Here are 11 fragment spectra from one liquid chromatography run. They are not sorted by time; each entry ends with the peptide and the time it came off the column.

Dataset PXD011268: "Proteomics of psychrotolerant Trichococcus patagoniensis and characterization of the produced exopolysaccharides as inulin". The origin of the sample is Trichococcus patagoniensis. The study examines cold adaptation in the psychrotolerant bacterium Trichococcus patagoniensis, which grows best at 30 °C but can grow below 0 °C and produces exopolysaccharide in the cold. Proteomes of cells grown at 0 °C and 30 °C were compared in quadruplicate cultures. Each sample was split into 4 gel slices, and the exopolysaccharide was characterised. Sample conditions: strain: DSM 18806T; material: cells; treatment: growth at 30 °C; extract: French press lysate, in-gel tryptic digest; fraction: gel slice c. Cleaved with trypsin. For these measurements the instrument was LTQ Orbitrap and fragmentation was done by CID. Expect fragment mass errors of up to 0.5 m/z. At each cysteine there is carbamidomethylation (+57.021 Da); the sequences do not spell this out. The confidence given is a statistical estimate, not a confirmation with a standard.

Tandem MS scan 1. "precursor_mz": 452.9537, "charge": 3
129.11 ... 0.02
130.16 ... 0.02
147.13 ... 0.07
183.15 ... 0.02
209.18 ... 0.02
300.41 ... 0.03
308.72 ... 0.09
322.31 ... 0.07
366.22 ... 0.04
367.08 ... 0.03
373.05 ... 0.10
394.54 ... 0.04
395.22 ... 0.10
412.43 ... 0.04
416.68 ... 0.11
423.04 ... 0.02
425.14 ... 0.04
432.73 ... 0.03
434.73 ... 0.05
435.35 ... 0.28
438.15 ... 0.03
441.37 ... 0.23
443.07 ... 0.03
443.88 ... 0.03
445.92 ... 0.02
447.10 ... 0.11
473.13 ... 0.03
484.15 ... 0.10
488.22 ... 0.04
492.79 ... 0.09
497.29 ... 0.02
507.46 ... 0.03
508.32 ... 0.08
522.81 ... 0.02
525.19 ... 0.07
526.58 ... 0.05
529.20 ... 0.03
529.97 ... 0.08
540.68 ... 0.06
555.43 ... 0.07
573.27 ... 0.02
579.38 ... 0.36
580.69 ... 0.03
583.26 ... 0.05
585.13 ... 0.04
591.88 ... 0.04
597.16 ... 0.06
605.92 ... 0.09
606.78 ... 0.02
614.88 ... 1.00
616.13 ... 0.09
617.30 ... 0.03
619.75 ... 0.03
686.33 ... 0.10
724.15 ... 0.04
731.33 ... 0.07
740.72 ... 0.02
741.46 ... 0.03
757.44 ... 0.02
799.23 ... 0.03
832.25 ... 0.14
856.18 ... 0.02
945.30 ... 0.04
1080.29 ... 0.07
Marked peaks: 147.13 = y1+ | 308.72 = y5++ | 366.22 = y6++ | 373.05 = y3+ | 395.22 = b4-NH3+ | 416.68 = y7++ | 435.35 = b8++ | 447.10 = precursor-H2O+++ | 473.13 = y8++ | 484.15 = b9-NH3++ or b9-H2O++ | 488.22 = y4+ | 492.79 = b9++ | 525.19 = b5+ | 529.97 = y9++ | 579.38 = y10++ | 605.92 = b11++ or y11-H2O++ | 614.88 = y11++ | 731.33 = y6+ | 741.46 = b7+ | 832.25 = y7+ | 945.30 = y8+
Peptide call: KAVLITDKDLIK
Posterior probability: 99%
RT: 24.1 min

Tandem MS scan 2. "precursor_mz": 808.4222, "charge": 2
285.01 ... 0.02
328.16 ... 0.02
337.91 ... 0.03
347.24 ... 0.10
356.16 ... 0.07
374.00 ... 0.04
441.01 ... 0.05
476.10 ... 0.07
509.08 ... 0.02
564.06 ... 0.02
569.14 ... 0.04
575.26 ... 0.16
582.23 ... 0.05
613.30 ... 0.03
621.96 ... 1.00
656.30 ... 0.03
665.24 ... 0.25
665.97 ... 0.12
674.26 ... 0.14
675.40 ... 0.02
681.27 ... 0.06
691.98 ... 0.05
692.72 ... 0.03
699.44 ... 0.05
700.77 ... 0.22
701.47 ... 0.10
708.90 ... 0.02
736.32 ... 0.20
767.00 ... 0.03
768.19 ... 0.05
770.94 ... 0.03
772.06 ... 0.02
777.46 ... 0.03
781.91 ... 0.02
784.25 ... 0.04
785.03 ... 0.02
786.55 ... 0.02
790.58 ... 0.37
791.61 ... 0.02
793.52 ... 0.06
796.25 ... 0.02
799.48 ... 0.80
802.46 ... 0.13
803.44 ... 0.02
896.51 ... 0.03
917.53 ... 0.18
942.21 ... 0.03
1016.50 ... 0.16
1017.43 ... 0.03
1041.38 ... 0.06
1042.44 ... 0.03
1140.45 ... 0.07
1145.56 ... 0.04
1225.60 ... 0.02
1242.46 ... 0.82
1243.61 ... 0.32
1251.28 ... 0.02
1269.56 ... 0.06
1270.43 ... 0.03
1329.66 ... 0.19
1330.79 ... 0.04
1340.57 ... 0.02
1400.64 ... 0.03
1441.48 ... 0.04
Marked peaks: 347.24 = y3+ | 356.16 = b5-H2O+ | 374.00 = b5+ | 476.10 = y4+ | 575.26 = y5+ | 582.23 = b7-H2O+ | 621.96 = y11++ | 665.24 = y12++ | 674.26 = y6+ | 675.40 = y6+ isotope | 681.27 = b8-H2O+ | 699.44 = b8+ | 700.77 = y13++ | 736.32 = y14++ | 796.25 = b9-H2O+ | 799.48 = precursor-H2O++ | 802.46 = y7+ | 803.44 = y7+ isotope | 917.53 = y8+ | 942.21 = b10+ | 1016.50 = y9+ | 1017.43 = y9+ isotope | 1041.38 = b11+ | 1042.44 = b11+ isotope | 1140.45 = b12+ | 1145.56 = y10+ | 1225.60 = y11-NH3+ | 1242.46 = y11+ | 1243.61 = y11+ isotope | 1269.56 = b13+ | 1270.43 = b13+ isotope | 1329.66 = y12+ | 1330.79 = y12+ isotope | 1340.57 = b14+ | 1400.64 = y13+ | 1441.48 = b15+
Peptide call: GSAASPEVDKVVEATR
Posterior probability: 99%
RT: 22.3 min

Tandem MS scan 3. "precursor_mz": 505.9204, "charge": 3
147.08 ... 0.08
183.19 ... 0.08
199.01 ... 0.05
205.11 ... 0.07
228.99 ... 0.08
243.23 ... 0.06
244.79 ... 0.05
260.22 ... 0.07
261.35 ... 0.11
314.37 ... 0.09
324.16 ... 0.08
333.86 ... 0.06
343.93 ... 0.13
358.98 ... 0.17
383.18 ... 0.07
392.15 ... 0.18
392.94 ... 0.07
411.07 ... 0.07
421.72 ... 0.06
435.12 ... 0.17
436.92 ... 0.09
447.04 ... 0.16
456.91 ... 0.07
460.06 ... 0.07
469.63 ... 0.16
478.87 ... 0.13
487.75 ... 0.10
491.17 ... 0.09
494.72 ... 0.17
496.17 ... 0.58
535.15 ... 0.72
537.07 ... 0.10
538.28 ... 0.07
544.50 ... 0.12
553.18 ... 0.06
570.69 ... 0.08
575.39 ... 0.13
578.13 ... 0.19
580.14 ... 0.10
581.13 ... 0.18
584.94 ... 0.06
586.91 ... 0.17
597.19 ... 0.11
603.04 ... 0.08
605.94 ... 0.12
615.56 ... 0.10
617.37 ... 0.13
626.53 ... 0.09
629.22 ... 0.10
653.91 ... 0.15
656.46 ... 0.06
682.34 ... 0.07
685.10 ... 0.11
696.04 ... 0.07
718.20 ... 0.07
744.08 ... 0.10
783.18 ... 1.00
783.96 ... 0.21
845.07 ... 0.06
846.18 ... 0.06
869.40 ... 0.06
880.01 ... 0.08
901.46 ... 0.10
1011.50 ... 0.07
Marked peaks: 147.08 = y1+ | 243.23 = b4++ | 421.72 = b7++ | 447.04 = y4+ | 460.06 = y8++ | 478.87 = b8++ | 535.15 = b9++ | 570.69 = b10++ | 901.46 = y8-NH3+
Peptide call: SHYPIDENIAQTK
Posterior probability: 95%
RT: 20.1 min

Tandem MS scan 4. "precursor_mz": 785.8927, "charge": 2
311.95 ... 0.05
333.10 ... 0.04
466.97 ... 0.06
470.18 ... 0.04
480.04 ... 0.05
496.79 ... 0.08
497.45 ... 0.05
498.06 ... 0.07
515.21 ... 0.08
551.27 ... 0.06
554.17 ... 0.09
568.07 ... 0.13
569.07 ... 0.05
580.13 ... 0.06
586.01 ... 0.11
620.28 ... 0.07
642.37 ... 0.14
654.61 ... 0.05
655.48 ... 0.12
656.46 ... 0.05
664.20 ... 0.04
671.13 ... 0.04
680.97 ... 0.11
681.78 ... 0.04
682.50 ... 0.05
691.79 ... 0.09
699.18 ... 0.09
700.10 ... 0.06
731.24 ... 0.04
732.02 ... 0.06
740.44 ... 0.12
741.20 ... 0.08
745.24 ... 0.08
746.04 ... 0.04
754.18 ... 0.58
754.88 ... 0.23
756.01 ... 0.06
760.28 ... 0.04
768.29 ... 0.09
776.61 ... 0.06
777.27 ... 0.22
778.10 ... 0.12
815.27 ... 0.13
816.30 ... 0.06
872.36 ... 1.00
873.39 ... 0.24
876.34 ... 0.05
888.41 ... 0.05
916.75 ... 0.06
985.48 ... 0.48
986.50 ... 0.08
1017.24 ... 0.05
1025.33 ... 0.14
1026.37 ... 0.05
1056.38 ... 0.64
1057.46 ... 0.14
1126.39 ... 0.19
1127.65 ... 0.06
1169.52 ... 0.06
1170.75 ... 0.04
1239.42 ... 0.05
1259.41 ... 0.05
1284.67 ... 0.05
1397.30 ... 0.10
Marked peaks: 311.95 = y2+ | 498.06 = b5-NH3+ | 515.21 = b5+ | 554.17 = y5+ | 568.07 = b6-H2O+ | 586.01 = b6+ | 642.37 = y12++ | 655.48 = y6+ | 656.46 = y6+ isotope | 691.79 = y13++ | 699.18 = b7+ | 700.10 = b7+ isotope | 815.27 = y7+ | 816.30 = y7+ isotope | 872.36 = y8+ | 873.39 = y8+ isotope | 888.41 = a9+ | 985.48 = y9+ | 986.50 = y9+ isotope | 1017.24 = b10+ | 1056.38 = y10+ | 1169.52 = y11+ | 1259.41 = b13+
Peptide call: TSVNIAIGCTGGQHR
Posterior probability: 99%
RT: 20.7 min

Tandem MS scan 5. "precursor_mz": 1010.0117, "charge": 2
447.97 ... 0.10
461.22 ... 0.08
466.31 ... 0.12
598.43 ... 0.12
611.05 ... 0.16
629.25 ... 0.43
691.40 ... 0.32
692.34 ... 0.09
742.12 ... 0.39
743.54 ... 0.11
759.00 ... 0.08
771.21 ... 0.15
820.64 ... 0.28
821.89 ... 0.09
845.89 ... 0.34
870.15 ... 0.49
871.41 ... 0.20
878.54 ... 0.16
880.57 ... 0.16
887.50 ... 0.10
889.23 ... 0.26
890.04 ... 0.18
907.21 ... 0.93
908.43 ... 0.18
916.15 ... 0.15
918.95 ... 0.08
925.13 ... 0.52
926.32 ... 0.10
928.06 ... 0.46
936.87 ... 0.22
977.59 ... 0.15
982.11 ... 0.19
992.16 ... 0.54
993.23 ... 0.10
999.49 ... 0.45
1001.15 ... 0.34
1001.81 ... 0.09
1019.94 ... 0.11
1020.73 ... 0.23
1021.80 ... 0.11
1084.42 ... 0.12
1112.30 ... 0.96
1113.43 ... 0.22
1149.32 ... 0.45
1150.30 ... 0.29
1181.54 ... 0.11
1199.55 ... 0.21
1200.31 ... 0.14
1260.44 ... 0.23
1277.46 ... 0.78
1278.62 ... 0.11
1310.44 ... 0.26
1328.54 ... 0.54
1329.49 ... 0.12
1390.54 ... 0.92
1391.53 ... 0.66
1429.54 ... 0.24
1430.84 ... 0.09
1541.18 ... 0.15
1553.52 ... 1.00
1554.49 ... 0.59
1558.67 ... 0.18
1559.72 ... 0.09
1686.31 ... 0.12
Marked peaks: 447.97 = b5-H2O+ | 461.22 = y4+ | 466.31 = b5+ | 611.05 = b6-H2O+ | 629.25 = b6+ | 691.40 = y6+ | 692.34 = y6+ isotope | 742.12 = b7+ | 845.89 = y14++ | 870.15 = b8+ | 887.50 = b16++ | 889.23 = y8-H2O+ or y15++ | 907.21 = y8+ | 925.13 = y16++ | 936.87 = b17++ | 999.49 = b9+ | 1001.15 = precursor-H2O++ | 1112.30 = b10+ | 1113.43 = b10+ isotope | 1149.32 = y10+ | 1150.30 = y10+ isotope | 1181.54 = b11-H2O+ | 1199.55 = b11+ | 1260.44 = y11-NH3+ | 1277.46 = y11+ | 1278.62 = y11+ isotope | 1310.44 = b12-H2O+ | 1328.54 = b12+ | 1329.49 = b12+ isotope | 1390.54 = y12+ | 1391.53 = y12+ isotope | 1429.54 = b13+ | 1553.52 = y13+ | 1554.49 = y13+ isotope | 1558.67 = b14+ | 1559.72 = b14+ isotope
Peptide call: GIASHYLQELSETEQSVK
Posterior probability: 99%
RT: 38.0 min

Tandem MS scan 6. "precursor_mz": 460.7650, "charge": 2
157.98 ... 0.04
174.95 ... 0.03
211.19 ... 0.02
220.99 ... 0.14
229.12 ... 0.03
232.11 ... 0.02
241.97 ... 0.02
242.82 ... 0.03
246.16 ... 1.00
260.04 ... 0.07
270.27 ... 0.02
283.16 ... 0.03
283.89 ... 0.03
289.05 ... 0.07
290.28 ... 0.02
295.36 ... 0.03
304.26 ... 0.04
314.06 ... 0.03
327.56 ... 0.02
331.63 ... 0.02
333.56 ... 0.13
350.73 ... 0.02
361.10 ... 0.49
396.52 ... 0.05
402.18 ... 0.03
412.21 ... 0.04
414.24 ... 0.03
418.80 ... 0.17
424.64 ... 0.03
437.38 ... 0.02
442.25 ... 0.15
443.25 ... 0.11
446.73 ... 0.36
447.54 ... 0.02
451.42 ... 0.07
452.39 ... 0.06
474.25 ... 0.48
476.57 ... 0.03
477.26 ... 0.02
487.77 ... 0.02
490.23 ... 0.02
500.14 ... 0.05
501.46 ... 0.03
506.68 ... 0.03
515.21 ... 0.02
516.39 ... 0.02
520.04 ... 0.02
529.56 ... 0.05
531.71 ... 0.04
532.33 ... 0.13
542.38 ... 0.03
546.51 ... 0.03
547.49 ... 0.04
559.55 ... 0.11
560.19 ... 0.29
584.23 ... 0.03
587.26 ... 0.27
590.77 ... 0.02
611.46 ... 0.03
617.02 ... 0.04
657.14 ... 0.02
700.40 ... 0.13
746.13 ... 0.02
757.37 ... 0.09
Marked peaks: 157.98 = y1-NH3+ | 174.95 = y1+ | 220.99 = b2+ | 304.26 = y2+ | 361.10 = y3+ | 474.25 = y4+ | 532.33 = a5+ | 560.19 = b5+ | 587.26 = y5+ | 700.40 = y6+ | 757.37 = y7+
Peptide call: YGLLIGER
Posterior probability: 99%
RT: 31.2 min

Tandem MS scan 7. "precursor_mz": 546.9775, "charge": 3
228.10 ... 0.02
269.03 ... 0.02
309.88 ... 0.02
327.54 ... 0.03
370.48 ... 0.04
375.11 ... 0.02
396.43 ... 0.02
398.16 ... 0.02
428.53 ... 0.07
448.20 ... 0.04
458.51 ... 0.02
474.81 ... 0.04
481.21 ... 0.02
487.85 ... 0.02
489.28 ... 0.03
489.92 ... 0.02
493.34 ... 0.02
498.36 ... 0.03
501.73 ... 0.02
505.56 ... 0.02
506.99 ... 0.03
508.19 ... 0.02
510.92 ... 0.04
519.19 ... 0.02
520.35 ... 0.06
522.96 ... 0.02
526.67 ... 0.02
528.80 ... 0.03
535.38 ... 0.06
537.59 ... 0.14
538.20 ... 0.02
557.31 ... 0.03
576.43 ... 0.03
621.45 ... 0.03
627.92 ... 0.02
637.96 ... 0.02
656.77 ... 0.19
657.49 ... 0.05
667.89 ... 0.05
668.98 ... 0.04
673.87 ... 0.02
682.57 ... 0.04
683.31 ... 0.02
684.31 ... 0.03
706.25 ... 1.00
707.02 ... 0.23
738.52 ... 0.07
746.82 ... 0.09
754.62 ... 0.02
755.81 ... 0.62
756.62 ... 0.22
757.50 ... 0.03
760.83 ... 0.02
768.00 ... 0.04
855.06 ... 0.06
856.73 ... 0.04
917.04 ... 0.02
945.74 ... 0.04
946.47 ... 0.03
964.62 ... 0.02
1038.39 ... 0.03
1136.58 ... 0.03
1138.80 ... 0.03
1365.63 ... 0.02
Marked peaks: 228.10 = b2+ | 398.16 = b4+ | 557.31 = y5+ | 621.45 = y12++ | 656.77 = y13++ | 682.57 = b14++ | 683.31 = y7-H2O+ | 684.31 = y7-NH3+ | 706.25 = y14++ | 746.82 = b15++ or y15-H2O++ | 755.81 = y15++
Peptide call: KVVATREPGGSPIAEK
Posterior probability: 99%
RT: 12.5 min

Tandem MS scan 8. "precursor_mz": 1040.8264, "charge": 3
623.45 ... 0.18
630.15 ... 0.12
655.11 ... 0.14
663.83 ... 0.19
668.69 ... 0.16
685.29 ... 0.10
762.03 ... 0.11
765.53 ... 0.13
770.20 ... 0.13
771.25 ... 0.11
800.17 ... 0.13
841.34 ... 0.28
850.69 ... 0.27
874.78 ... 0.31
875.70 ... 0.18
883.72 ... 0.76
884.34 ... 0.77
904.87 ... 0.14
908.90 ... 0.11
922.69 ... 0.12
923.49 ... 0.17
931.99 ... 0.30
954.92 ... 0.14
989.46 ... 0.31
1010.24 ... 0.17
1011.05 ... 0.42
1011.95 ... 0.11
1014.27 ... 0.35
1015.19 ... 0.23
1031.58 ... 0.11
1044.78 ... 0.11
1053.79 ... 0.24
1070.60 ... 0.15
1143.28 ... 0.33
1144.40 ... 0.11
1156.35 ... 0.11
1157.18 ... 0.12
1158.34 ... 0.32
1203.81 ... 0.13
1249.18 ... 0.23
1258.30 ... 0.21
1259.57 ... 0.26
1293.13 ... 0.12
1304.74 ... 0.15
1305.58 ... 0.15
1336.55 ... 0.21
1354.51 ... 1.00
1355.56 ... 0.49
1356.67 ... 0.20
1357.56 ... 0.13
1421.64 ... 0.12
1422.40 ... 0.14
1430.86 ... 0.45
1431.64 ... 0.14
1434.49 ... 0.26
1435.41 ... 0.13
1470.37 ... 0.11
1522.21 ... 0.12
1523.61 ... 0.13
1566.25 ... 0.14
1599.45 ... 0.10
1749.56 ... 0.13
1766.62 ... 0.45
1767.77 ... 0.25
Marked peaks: 668.69 = b13-H2O++ | 770.20 = y6+ | 800.17 = b15++ | 841.34 = b16-H2O++ | 850.69 = b16++ | 874.78 = y14-H2O++ | 884.34 = y14++ | 931.99 = b17++ | 989.46 = b18++ | 1014.27 = y8+ | 1015.19 = y8+ isotope | 1044.78 = b19-H2O++ | 1053.79 = b19++ | 1143.28 = y9+ | 1144.40 = y9+ isotope | 1157.18 = y19++ | 1258.30 = y10+ | 1293.13 = b23++ | 1354.51 = b13+ | 1355.56 = b13+ isotope | 1421.64 = y11+ or b25-H2O++ | 1430.86 = b25++ | 1766.62 = y14+ | 1767.77 = y14+ isotope
Peptide call: AQGVHTTLDTCGLPFTYDEPFFSQFNK
Posterior probability: 99%
RT: 49.9 min

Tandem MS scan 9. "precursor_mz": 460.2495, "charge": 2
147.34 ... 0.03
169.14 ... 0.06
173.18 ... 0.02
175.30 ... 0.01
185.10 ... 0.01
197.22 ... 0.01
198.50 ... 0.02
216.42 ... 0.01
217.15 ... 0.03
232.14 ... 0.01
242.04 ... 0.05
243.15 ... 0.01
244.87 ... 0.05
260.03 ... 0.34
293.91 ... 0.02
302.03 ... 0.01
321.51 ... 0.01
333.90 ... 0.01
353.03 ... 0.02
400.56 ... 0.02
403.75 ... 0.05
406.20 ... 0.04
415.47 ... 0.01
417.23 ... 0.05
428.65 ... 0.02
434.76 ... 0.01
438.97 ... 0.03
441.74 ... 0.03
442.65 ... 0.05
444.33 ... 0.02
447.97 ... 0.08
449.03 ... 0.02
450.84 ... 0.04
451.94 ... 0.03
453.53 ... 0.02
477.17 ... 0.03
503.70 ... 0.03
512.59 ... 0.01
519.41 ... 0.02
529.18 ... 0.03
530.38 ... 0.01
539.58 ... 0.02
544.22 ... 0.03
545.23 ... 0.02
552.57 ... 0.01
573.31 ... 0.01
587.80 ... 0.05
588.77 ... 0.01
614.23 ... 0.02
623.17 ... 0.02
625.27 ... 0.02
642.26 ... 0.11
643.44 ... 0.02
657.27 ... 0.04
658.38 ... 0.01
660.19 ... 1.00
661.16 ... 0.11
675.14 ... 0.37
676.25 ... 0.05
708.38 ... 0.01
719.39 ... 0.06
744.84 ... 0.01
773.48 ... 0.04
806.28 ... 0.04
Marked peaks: 217.15 = a2+ | 242.04 = y2-H2O+ | 260.03 = y2+ | 403.75 = y7++ | 417.23 = b4+ | 642.26 = b6-H2O+ | 643.44 = b6-H2O+ isotope | 657.27 = y6-H2O+ | 658.38 = y6-H2O+ isotope | 660.19 = b6+ | 661.16 = b6+ isotope | 675.14 = y6+ | 676.25 = y6+ isotope | 773.48 = b7+ | 806.28 = y7+
Peptide call: IMGDKDIK
Posterior probability: 99%
RT: 13.2 min

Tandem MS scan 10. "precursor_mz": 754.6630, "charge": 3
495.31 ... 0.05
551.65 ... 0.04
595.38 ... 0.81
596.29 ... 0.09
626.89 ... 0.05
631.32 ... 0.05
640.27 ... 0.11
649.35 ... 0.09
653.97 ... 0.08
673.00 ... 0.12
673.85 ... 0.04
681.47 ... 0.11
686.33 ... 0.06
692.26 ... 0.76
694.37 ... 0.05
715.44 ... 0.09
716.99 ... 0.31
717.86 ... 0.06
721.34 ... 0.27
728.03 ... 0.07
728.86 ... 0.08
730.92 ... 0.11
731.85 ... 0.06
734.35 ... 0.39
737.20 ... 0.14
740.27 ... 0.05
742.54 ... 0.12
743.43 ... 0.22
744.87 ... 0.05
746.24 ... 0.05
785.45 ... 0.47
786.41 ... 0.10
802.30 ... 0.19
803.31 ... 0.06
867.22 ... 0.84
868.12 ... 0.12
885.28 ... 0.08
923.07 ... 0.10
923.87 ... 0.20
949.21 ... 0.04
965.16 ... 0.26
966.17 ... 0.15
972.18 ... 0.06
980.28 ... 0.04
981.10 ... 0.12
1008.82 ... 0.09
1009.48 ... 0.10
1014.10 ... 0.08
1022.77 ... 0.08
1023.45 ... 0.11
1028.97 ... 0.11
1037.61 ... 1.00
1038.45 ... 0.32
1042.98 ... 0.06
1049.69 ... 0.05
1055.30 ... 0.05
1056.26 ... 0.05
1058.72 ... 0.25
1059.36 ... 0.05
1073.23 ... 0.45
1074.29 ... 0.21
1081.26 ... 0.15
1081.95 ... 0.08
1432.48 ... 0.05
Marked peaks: 551.65 = y8++ | 595.38 = y9++ | 640.27 = b13-H2O++ | 649.35 = b13++ | 653.97 = y16+++ | 673.00 = y17+++ | 681.47 = y11++ | 692.26 = y18+++ | 716.99 = y12++ | 730.92 = b14++ | 785.45 = y13++ | 867.22 = y14++ | 923.87 = y15++ | 949.21 = b17++ | 965.16 = y7+ | 966.17 = y7+ isotope | 980.28 = y16++ | 1008.82 = y17++ | 1022.77 = b18++ | 1037.61 = y18++ | 1055.30 = b11-H2O+ | 1056.26 = b11-NH3+ | 1058.72 = b19++ | 1073.23 = b11+ | 1074.29 = b11+ isotope | 1081.26 = y19++ | 1432.48 = y12+
Peptide call: TSGGNLYHAGDSHYCNYFAK
Posterior probability: 99%
RT: 24.5 min

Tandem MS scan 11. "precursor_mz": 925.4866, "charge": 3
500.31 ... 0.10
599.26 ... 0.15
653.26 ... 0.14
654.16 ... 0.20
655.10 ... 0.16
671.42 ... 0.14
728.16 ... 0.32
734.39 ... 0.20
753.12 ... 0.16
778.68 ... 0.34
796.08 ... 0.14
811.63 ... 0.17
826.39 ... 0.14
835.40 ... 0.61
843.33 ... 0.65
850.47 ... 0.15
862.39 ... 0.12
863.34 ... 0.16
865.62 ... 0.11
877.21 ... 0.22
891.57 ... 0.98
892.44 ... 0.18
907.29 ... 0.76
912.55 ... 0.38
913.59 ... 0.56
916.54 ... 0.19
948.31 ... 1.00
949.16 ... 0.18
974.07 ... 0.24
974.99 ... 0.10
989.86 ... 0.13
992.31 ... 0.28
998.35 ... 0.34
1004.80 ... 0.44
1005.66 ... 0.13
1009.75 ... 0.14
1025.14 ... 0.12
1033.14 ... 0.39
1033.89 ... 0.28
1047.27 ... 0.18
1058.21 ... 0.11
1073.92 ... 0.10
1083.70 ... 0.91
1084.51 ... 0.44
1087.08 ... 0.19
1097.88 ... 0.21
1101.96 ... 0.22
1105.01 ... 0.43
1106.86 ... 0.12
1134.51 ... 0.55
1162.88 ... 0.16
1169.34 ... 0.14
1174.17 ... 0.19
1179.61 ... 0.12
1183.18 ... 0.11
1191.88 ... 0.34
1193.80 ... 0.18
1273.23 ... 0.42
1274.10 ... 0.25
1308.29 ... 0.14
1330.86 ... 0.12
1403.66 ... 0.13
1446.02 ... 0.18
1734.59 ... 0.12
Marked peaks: 671.42 = y12++ | 728.16 = y13++ | 778.68 = y14++ | 835.40 = y15++ | 948.31 = y17++ | 992.31 = b9+ | 1004.80 = y18++ | 1134.51 = y21++ | 1183.18 = y22-H2O++ | 1191.88 = y22++
Peptide call: LDYDTTGLLLLTNDGEFANLLTHPK
Posterior probability: 99%
RT: 56.5 min